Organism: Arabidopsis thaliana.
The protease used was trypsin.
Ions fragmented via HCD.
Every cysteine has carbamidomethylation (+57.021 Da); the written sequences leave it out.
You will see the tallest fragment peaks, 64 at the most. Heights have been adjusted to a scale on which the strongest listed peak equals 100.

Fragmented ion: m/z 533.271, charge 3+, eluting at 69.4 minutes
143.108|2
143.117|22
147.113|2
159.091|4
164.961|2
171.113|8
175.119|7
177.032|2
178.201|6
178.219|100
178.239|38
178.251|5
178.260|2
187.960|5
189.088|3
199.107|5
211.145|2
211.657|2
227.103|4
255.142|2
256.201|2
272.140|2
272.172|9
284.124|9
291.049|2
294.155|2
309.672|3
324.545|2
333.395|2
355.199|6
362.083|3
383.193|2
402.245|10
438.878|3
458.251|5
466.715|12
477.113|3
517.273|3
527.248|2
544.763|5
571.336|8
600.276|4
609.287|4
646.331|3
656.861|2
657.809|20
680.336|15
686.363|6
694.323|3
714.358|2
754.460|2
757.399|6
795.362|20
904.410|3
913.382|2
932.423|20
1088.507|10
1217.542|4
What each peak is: 175.119 -> y1 | 402.245 -> y3 | 517.273 -> y4 | 680.336 -> y5 | 795.362 -> y6 | 932.423 -> y7 | 466.715 -> y7^2 | 1088.507 -> y9 | 544.763 -> y9^2 | 1217.542 -> y10 | 609.287 -> y10^2 | 657.809 -> y11^2 | 171.113 -> b2 | 600.276 -> y10-H2O^2 | 143.117 -> a2 | 256.201 -> a3 | 284.124 -> internal-PEG | 294.155 -> internal-GVH | 383.193 -> internal-PEGV
Candidates, best first: {"GILPEGVHDYDLNR": 0.99}
PTMs: none | Elemental formula: C70H108N20O23 | Theoretical neutral mass: 1596.7896 Da | Intensity explained: 40% | Bonds covered: 10 of 13 | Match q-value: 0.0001 | Measured neutral mass: 1596.791 Da